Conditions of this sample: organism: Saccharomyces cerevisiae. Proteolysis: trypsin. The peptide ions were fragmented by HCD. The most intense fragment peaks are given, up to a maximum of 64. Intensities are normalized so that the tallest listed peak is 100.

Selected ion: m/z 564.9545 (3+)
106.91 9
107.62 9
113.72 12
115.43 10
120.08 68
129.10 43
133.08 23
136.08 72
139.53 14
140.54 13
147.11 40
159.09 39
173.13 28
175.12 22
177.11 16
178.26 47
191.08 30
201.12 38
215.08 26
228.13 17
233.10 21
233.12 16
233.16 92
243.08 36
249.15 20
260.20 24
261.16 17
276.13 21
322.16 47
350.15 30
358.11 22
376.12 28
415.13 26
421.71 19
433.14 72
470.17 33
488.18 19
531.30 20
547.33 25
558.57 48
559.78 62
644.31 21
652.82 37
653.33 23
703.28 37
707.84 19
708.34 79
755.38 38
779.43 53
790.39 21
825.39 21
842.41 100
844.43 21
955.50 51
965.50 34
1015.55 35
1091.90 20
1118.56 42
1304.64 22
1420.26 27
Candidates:
1. IFQWYLSSHELNR [99%]
Modifications: none | Chemical formula: C79H113N21O21 | Calculated monoisotopic mass: 1691.8420 Da | Error: -0.2 ppm | Explained intensity: 52% | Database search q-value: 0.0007
Assignments: 842.41 y7, 233.16 a2, 708.34 y11-17(2+), 136.08 immonium Y, 120.08 immonium F, 559.78 y9(2+), 955.50 y8, 322.16 internal-WY-28, 1118.56 y9, 159.09 immonium W, 755.38 y6, 201.12 internal-LS, 652.82 y10(2+), 350.15 internal-WY, 173.13 internal-LS-28, 1304.64 y10, 175.12 y1, 825.39 y7-17, 644.31 y10-17(2+), 790.39 y12(2+), 276.13 internal-FQ, 707.84 y11-18(2+), 421.71 y7(2+), 228.13 internal-LN, 261.16 b2